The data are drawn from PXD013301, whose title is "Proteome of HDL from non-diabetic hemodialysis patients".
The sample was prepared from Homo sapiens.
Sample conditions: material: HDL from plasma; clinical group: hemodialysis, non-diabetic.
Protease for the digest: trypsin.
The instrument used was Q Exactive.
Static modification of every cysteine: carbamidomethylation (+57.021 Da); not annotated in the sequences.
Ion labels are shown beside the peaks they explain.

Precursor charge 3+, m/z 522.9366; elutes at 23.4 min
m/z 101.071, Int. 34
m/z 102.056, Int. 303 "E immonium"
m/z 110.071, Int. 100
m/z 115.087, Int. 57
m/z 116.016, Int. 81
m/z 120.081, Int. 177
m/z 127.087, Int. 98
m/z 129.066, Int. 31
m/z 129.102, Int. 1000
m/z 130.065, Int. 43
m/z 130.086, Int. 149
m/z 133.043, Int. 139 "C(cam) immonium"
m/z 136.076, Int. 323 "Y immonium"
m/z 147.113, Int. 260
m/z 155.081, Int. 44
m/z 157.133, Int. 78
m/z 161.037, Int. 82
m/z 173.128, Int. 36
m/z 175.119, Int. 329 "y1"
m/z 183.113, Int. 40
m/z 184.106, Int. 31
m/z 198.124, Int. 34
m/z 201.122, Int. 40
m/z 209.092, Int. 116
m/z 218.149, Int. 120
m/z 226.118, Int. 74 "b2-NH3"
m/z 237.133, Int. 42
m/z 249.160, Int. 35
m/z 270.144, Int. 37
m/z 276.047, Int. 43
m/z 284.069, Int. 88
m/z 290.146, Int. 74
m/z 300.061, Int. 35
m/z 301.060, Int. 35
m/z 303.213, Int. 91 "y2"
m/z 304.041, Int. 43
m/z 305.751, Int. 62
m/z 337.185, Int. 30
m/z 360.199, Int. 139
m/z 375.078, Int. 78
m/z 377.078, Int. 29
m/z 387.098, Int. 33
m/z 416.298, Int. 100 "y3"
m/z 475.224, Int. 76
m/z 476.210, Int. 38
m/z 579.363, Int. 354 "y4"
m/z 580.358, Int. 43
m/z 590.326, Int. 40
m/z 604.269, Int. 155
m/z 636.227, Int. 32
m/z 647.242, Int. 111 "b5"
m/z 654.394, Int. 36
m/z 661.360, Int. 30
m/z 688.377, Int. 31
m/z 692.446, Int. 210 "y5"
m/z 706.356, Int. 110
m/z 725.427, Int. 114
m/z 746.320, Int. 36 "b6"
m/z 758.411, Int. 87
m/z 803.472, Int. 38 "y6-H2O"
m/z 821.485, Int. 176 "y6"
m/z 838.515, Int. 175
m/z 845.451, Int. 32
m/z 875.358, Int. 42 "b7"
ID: NKEDCVEIYIKR, secure, 98%
Modified residues: only the fixed ones | Chemical formula: C67H111N19O22S | Calculated mass: 1565.7872 Da | Error: +0.5 ppm | Share of listed intensity explained: 34% | Bond coverage: 7 of 11 | Protein match: L-selectin (SELL, P14151) | Location: 124-135 | Measured neutral mass: 1565.788 Da | Order not fixed by the main ion series: N1-C5